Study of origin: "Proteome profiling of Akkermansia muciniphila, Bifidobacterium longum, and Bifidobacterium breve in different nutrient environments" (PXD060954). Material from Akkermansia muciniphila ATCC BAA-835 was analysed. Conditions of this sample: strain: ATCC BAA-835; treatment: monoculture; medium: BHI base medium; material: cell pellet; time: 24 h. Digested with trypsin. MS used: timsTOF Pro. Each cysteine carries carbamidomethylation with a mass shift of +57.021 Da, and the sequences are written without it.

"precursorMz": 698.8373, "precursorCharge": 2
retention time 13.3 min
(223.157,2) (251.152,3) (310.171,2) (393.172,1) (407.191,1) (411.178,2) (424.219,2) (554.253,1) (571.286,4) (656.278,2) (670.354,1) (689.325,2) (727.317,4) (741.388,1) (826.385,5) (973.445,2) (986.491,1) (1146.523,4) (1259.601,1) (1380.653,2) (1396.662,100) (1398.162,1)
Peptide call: HLCSSAAVFNYK (99%)
PTMs: only the fixed ones
Theoretical neutral mass: 1395.6605 Da
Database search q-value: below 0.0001
Measured neutral mass: 1395.660 Da
Explained peaks:
a2	223.16
b2	251.15
y2	310.17
b3-H2O	393.17
y3-NH3	407.19
b3	411.18
y3	424.22
y4-NH3	554.25
y4	571.29
b6	656.28
y5	670.35
b7	727.32
y6	741.39
b8	826.39
b9	973.45
y9	986.49
y10	1146.52
y11	1259.60
prec	1396.66